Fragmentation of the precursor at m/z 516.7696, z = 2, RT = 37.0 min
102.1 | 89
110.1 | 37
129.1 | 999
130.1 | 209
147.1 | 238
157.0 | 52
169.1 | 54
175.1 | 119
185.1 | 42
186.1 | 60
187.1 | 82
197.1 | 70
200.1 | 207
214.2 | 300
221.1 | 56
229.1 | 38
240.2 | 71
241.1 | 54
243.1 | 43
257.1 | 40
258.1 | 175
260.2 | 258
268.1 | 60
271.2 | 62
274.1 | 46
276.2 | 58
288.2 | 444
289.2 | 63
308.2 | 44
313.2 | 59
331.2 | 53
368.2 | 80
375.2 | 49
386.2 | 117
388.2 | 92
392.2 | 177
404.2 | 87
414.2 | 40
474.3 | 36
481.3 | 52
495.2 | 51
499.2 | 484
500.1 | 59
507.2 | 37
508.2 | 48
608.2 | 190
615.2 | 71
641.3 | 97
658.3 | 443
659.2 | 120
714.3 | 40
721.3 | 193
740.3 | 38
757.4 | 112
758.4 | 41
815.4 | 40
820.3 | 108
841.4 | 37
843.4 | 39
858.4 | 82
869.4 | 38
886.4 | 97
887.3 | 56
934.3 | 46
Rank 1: [Carbamyl]-LTREDVEK
Confidence: 45%
Alternative assignments: another sequence or form [55%]
Measured neutral mass: 1031.525 Da
Annotated peaks: 129.1 = a(1), 658.3 = b(5), 147.1 = y(1), 258.1 = b(2), 659.2 = b(5) M+1, 386.2 = a(3), 757.4 = b(6), 886.4 = b(7), 641.3 = b(5)-17, 388.2 = y(6)^2, 858.4 = y(7)-18 or a(7), 240.2 = b(2)-18, 276.2 = y(2), 887.3 = b(7) M+1, 157.0 = b(1), 375.2 = y(3), 414.2 = b(3), 740.3 = b(6)-17, 869.4 = b(7)-17

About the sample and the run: organism=Escherichia coli. The sample: material: cells. The digestion used trypsin. The instrument was Orbitrap Fusion Lumos. The fragment scans are low resolution (about ±0.5 m/z).